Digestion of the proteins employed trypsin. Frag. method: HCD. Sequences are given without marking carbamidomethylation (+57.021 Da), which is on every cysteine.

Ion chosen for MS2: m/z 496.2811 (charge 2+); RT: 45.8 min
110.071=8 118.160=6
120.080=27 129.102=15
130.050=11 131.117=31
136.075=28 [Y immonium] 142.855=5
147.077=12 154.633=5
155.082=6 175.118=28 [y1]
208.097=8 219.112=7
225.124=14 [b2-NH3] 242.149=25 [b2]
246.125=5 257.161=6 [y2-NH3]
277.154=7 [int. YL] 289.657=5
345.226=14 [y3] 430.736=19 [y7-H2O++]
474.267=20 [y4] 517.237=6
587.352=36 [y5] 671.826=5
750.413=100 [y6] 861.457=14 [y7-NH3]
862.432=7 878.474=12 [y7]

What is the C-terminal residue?
R, arginine.

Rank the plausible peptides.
{"IQYLEAVR": "high"}

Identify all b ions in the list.
b2.

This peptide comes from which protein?
Aminoacylase-1 (ACY1, Q03154), residues 119 to 126.